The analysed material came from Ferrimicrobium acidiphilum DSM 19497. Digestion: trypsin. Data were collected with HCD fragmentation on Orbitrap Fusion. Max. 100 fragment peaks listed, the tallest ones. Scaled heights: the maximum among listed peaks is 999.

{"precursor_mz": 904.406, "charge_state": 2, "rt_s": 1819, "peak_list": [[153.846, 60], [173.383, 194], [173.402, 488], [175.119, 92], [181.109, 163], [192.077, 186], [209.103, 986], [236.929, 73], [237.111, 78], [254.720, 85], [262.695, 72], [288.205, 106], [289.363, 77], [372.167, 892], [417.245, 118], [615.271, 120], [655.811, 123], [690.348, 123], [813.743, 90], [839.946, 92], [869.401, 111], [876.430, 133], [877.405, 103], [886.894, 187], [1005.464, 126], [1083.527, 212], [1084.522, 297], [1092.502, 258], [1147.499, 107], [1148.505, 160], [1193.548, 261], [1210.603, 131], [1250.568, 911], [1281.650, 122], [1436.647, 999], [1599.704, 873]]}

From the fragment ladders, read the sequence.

Since the precursor at m/z 904.406 has charge 2+, its neutral mass is 1806.797 Da.

For the y series, read from the C-terminus and start from water plus a proton (19.018):
y1 175.119: +156.101 = R
y2 288.205: +113.086 = L/I
y3 417.245: +129.040 = E
y 690.348: +273.103 = a gap that fits C(+57.02) + L/I, or S + W (order open)
y 876.430: +186.082 = W
y 1005.464: +129.034 = E
y 1092.502: +87.038 = S
y 1193.548: +101.046 = T
y 1250.568: +57.020 = G
y 1436.647: +186.079 = W
y 1599.704: +163.057 = Y
Interval from the last y ion to the full peptide (MH+): 208.10 = a gap that fits A + H (order open)

b series, read from the N-terminus, beginning at a proton (1.007):
b2 209.103: +208.096 = a gap that fits A + H (order open)
b3 372.167: +163.064 = Y
b5 615.271: +243.104 = a gap that fits D + K, or D + Q, or E + N, or G + W (order open)

Result: {208.096}YWGTSEW{273.103}ELR, incomplete where a mass is shown. Leu and Ile weigh the same, so both are written L.

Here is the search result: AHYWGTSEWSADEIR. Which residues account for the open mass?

Gap 208.096 -> AH (208.096)
Gap 273.103 -> SAD (273.096)
Whole peptide: calculated 1806.796 Da, measured 1806.797.

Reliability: near certain, 99%
Fragment assignments: {"y1": 175.119, "a2": 181.109, "b2": 209.103, "y2": 288.205, "b3": 372.167, "y3": 417.245, "b5": 615.271, "y6": 690.348, "y7": 876.430, "y8": 1005.464, "y9": 1092.502, "y10": 1193.548, "y11": 1250.568, "y12": 1436.647, "y13": 1599.704}